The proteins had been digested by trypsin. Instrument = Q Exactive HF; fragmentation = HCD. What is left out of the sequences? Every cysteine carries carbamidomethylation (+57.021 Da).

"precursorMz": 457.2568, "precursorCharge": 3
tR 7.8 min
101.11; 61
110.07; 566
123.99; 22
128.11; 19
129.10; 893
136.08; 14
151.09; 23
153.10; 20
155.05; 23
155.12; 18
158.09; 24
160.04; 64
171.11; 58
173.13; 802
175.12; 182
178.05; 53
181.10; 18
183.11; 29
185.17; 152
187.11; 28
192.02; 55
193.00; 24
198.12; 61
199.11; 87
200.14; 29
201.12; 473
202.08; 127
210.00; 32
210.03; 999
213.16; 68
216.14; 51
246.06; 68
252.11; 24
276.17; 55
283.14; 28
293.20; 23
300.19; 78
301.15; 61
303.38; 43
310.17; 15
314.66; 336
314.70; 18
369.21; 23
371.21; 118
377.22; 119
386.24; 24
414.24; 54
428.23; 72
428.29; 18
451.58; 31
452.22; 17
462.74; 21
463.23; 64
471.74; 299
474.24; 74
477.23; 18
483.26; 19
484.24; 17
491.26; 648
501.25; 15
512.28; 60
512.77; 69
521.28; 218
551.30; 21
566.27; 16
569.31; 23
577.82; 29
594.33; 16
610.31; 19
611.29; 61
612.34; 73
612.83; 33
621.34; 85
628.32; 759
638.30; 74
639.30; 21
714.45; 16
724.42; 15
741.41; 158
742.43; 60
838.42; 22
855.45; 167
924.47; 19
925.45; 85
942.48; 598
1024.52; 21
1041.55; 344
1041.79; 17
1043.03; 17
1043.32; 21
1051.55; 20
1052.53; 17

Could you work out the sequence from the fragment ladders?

In neutral form, the 3+ precursor at m/z 457.2568 has a mass of 1368.749 Da.

Series: y; read from: C-terminus; start: water plus a proton (19.018):
y1 175.12: +156.10 = R
y2 276.17: +101.05 = T
y3 377.22: +101.05 = T
y4 491.26: +114.04 = N
y5 628.32: +137.06 = H
y6 741.41: +113.09 = L/I
y7 855.45: +114.04 = N
y8 942.48: +87.03 = S
y9 1041.55: +99.07 = V
Step from the final y ion to the whole peptide (MH+): 328.21 = a gap, not read here

b ladder, read from the N-terminal end, beginning with a proton (1.007):
b2 216.14: +215.13 = a mass that would fit K + S
b4 428.29: +212.15 = a mass that would fit L/I + V

From b 216.14, y 1041.55 and the neutral mass: 113.07 = L/I

Sequence with mass gaps: [gap 215.13]LVSNLHNTTR. Mass does not tell L from I, so L stands for either.

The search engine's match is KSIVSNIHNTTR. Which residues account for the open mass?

215.13 = KS (calculated 215.127)
The whole peptide comes to 1368.747 Da, against 1368.749 measured.

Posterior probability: 99%
Annotated peaks: y1 175.12, y2 276.17, y3 377.22, y4 491.26, y5 628.32, y5²⁺ 314.66, y6 741.41, y6²⁺ 371.21, y7 855.45, y7²⁺ 428.23, y8 942.48, y8²⁺ 471.74, y9 1041.55, y9²⁺ 521.28, y10²⁺ 577.82, y11²⁺ 621.34, b2 216.14, b4 428.29, y1-NH3 158.09, y4-NH3 474.24, y5-H2O 610.31, y5-NH3 611.29, y7-NH3 838.42, y8-H2O 924.47, y8-NH3 925.45, y8-H2O²⁺ 462.74, y8-NH3²⁺ 463.23, y9-NH3 1024.52, y9-H2O²⁺ 512.28, y10-NH3²⁺ 569.31, y11-NH3²⁺ 612.83, b2-H2O 198.12, b2-NH3 199.11, b6-NH3 612.34, a1 101.11, prec-NH3³⁺ 451.58, int. SI-CO 173.13, int. SI-H2O 183.11, int. IV-CO 185.17, int. VS 187.11, int. SI 201.12, int. SN 202.08, int. IV 213.16, int. HN 252.11, int. VSN-H2O 283.14, int. SIV 300.19, int. VSN 301.15, int. IVSN 414.24, int. SNIH 452.22, Imm-H 110.07